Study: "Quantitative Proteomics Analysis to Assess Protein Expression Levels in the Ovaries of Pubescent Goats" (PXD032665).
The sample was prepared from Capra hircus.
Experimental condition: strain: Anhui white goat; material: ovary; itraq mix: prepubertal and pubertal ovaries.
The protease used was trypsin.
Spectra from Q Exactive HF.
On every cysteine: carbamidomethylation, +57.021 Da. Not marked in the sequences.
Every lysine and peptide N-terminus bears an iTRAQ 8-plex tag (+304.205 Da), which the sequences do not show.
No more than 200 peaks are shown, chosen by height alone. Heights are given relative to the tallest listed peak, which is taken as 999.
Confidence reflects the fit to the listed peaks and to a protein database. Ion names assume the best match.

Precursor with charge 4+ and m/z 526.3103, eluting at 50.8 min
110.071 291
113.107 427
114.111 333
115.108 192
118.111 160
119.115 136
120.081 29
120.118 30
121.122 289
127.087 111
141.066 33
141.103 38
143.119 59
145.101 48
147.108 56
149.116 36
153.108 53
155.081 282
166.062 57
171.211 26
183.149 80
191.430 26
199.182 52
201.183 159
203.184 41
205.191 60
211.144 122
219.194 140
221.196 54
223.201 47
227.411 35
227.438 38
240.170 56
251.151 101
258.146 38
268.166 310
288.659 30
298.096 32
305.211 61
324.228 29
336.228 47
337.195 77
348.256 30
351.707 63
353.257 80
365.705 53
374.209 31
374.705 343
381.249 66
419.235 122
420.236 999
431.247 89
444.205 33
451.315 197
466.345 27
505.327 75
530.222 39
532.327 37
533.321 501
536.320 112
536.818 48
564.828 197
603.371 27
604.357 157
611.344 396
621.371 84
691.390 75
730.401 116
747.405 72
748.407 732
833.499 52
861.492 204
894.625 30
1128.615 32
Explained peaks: H immonium = 110.07 | reporter = 113.11 | reporter = 114.11 | reporter = 115.11 | reporter = 118.11 | reporter = 119.12 | reporter = 120.12 | reporter = 121.12 | internal GP-CO = 127.09 | internal GP = 155.08 | internal PL-CO = 183.15 | internal PL = 211.14 | internal IH = 251.15 | internal IGP = 268.17 | internal HC = 298.10 | tag ion = 305.21 | internal PLI = 324.23 | y3^2 = 374.71 | internal LIGP = 381.25 | b1 = 420.24 | y4^2 = 431.25 | y1 = 451.32 | a2 = 505.33 | b2 = 533.32 | y6^2 = 536.32 | y6^2 13C = 536.82 | y7^2 = 564.83 | b3 = 604.36 | y2 = 611.34 | y8^2 = 621.37 | b4 = 691.39 | b5-H2O = 730.40 | b5 = 748.41 | a6 = 833.50 | b6 = 861.49
Peptide candidates: {"DIASGLIGPLIHCK": 0.99}
Formula: C80[13C]14H160N24[15N]2O25S
Error: -2.8 ppm
Explained intensity: 79%
Bond coverage: 12 of 13
Observed mass: 2101.212 Da
Stretches of unproven order: P9-L10